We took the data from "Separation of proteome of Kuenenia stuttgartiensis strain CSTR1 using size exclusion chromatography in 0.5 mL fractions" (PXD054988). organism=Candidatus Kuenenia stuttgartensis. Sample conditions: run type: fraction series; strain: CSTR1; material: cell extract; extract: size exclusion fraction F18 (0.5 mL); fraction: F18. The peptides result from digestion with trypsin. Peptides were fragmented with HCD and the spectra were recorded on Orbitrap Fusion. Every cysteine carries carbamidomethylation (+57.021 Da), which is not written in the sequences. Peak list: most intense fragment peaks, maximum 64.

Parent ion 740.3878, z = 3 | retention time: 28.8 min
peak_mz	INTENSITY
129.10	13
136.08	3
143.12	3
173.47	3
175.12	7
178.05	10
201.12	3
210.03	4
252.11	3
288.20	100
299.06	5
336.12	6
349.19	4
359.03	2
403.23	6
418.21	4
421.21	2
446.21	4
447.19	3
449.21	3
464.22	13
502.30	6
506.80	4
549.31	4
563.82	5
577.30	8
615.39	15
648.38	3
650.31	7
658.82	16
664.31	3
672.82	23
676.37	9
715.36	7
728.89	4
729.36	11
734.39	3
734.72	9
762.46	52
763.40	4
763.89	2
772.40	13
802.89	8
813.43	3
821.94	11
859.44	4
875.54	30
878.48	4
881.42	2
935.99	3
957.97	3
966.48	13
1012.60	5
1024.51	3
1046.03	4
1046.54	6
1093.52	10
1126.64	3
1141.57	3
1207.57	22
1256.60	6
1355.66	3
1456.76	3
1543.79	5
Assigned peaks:
y_1 +R 175.12
y_2 +L 288.20
y_3 +D 403.23
y_4 +V 502.30
y_5 +L 615.39
y_6 +F 762.46
y_7 +L 875.54
y_8 +H 1012.60
y_8 2+ 506.80
y_9 +N 1126.64
y_9 2+ 563.82
y_13 1456.76
y_13 2+ 728.89
y_14 +S 1543.79
y_14 2+ 772.40
y_15 2+ +V 821.94
y_16 2+ +I 878.48
y_17 2+ +D 935.99
y_19 2+ +GY 1046.03
b_3 +KGY 349.19
b_4 +D 464.22
b_5 +I 577.30
b_6 +V 676.37
b_7 +S 763.40
b_11 1093.52
b_12 +N 1207.57
b_13 2+ +H 672.82
b_14 2+ +L 729.36
b_15 2+ +F 802.89
b_16 2+ +L 859.44
b_18 2+ +VD 966.48
y_14-NH3 2+ 763.89
y_15-NH3 2+ 813.43
b_4-H2O 446.21
b_4-NH3 447.19
b_13-NH3 2+ 664.31
b_18-NH3 2+ 957.97
a_5 549.31
a_6 648.38
prec-H2O 3+ 734.39
prec-NH3 3+ 734.72
int(NH) 252.11
int(GYD) 336.12
int(GYDI) 449.21
imm. Y 136.08
y_19 2+ isotope 1046.54
Putative peptide: KGYDIVSGGTDNHLFLVDLR
Reliability: 99%
Elemental formula: C99H155N27O31 | Calculated mass: 2218.1382 Da | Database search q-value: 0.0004 | Protein: Serine hydroxymethyltransferase (glyA, A0A2C9CE24) | Organism: Kuenenia stuttgartiensis | Neutral mass: 2218.142 Da | Order taken from the database: G2-Y3, G8-D11